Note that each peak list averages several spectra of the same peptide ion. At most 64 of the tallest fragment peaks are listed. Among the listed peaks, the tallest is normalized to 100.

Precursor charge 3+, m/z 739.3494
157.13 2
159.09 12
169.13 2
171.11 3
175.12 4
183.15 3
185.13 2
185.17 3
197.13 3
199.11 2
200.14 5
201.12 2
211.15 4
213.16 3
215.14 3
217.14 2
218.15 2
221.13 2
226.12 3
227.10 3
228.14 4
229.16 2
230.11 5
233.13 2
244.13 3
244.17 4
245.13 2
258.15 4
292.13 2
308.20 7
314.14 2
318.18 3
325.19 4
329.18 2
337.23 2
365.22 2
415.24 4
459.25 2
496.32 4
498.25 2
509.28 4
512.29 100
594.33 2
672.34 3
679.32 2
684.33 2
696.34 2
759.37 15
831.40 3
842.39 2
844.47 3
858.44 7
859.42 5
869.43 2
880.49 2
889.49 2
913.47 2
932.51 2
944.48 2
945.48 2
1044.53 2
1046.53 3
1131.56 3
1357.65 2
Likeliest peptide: VAFYTNYPESWVSYYQAK [very strong]
Modifications: none | Molecular formula: C107H142N22O30 | Backbone bonds with an ion: 11 of 17 | Residues the ladder does not order: V1-A2, Y4-N6, P8-E9, Y15-Q16, A17-K18
What each peak is:
159.09 → imm. W
171.11 → b_2
200.14 → y_2-18
201.12 → y_2-17
218.15 → y_2
314.14 → PES internal
318.18 → b_3
329.18 → y_3-17
509.28 → y_4
672.34 → y_5
679.32 → y_11^2
696.34 → b_6
759.37 → y_6
842.39 → b_7-17
858.44 → y_7
1044.53 → y_8
1131.56 → y_9
1357.65 → y_11

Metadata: Taxon: Escherichia coli. Acquired with HCD fragmentation.